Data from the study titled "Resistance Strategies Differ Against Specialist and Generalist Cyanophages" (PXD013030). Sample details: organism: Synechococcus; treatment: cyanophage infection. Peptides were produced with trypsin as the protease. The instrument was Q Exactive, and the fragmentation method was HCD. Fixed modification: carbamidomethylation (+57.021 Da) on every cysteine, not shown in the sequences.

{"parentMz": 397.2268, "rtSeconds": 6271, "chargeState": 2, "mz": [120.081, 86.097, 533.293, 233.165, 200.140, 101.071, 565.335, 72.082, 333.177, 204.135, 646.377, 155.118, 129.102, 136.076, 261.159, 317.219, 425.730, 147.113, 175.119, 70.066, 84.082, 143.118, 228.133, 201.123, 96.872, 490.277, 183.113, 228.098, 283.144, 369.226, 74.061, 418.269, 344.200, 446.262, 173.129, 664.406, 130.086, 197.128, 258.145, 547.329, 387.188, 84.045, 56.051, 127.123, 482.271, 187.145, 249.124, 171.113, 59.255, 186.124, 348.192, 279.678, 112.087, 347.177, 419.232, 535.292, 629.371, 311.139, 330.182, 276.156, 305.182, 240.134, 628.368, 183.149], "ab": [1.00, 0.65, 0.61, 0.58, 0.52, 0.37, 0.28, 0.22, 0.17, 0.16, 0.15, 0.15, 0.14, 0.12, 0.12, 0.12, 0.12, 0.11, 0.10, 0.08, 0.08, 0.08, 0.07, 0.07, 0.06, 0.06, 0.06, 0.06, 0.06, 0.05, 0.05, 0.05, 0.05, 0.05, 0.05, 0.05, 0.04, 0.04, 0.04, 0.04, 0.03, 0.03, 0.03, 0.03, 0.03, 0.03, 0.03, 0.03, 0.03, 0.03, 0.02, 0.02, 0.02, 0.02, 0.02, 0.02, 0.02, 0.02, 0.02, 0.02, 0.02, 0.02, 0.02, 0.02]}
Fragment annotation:
- 84.045: imm. E-H2O
- 84.082: imm. K-NH3
- 86.097: imm. L/I
- 120.081: imm. F
- 129.102: y(1)-H2O
- 130.086: y(1)-NH3
- 143.118: internal IG-CO
- 147.113: y(1)
- 171.113: internal IG
- 173.129: internal LS-CO
- 183.113: internal LS-H2O
- 201.123: internal LS
- 233.165: a(2)
- 258.145: y(2)-H2O
- 261.159: b(2)
- 276.156: y(2)
- 330.182: b(3)-H2O
- 333.177: y(3)
- 348.192: b(3)
- 387.188: internal SIGE
- 446.262: y(4)
- 533.293: y(5)
- 628.368: y(6)-H2O
- 646.377: y(6)
Rank 1: FLSIGEK
Probability correct: 99%
Other contenders: none in contention
Modified residues: none; Monoisotopic mass: 792.4382 Da; Precursor mass error: +1.1 ppm; Bond coverage: 6 of 6; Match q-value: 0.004; Neutral mass: 792.439 Da; Cleavage: one end was not made by the enzyme; Residues whose order the peaks leave open: none